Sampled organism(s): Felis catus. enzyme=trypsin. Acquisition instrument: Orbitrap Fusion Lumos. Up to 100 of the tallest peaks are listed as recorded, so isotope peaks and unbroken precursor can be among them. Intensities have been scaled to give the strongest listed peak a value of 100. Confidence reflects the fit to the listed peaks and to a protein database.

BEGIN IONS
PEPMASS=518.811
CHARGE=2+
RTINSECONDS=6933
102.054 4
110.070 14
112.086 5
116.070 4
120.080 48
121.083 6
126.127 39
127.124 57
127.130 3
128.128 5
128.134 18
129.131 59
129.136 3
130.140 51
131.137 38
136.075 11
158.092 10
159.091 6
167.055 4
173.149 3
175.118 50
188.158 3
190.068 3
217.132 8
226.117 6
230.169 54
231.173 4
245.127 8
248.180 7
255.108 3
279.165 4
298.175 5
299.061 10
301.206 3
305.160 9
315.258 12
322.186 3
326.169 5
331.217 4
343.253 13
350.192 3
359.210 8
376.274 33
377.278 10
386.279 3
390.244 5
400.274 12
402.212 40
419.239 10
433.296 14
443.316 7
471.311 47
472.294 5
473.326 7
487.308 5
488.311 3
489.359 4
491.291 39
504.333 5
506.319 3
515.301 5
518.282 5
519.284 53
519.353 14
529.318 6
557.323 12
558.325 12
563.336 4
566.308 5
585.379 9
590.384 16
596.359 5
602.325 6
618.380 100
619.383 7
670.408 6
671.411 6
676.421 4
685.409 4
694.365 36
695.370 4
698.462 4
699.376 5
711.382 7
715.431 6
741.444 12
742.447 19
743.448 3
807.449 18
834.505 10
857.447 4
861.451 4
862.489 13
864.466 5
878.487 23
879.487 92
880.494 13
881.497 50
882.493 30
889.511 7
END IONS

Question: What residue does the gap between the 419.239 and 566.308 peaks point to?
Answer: The residue mass of phenylalanine (F) is 147.068, which matches the gap of 147.069.

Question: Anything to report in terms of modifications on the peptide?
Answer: Yes, modified as follows: a TMT 6/10/11-plex tag on the N-terminus.

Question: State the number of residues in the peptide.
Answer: A total of 7 residues.

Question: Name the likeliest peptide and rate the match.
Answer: [TMT6plex]-LGAFPFR
Probability correct: 99%

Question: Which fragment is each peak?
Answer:
  618.380 b4
  129.131 tag reporter
  127.124 tag reporter
  230.169 whole tag
  130.140 tag reporter
  175.118 y1
  120.080 F immonium
  471.311 b3
  402.212 y3-NH3
  126.127 tag reporter
  131.137 tag reporter
  694.365 y6
  128.134 tag reporter
  590.384 a4
  343.253 b1
  315.258 a1
  400.274 b2
  419.239 y3
  158.092 y1-NH3
  305.160 y2-NH3
  443.316 a3
  619.383 b4 iso1
  121.083 F immonium iso1
  715.431 b5
  128.128 tag reporter
  566.308 y4
  112.086 R-NH3 immonium
  231.173 whole tag iso1
  695.370 y6 iso1
  129.136 tag reporter
  127.130 tag reporter
  322.186 y2
Probable co-eluting peptide: [TMT6plex]-ELLLTGPGLEQR (3+, m/z 518.97): b2 472.294, b3 585.379, y5 602.325, b4 698.462, y6 699.376, y8 857.447